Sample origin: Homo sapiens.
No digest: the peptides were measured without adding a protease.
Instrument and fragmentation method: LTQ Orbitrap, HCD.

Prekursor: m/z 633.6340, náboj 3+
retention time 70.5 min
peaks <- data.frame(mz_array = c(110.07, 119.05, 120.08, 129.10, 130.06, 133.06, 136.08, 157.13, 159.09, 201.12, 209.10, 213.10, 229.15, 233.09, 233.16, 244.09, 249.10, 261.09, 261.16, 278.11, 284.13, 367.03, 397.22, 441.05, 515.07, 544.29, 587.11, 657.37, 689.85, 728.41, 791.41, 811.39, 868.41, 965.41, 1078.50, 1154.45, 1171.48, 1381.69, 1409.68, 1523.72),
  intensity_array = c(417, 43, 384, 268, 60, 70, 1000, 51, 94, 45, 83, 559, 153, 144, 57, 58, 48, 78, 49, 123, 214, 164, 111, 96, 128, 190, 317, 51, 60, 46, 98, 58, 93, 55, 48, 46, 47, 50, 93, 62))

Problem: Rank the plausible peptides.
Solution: YNNEFRSMEAIFLAHG
Reliability: very high
Next best: -

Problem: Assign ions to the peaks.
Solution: y2 213.10, y3 284.13, y4 397.22, y5 544.29, y6 657.37, y7 728.41, y12^2 689.85, y14^2 811.39, y15^2 868.41, b2 278.11, b9 1171.48, b2-NH3 261.09, b9-NH3 1154.45, internal AH 209.10, internal IF-CO 233.16, internal NE 244.09, internal IF 261.16, imm. H 110.07, imm. F 120.08, imm. Y 136.08

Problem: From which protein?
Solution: Ectonucleotide pyrophosphatase/phosphodiesterase family member 3 (ENPP3, O14638), residues 485 to 500.

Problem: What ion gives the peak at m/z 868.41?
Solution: It is y15^2 at m/z 868.41: the last 15 residues (NNEFRSMEAIFLAHG), charge 2+.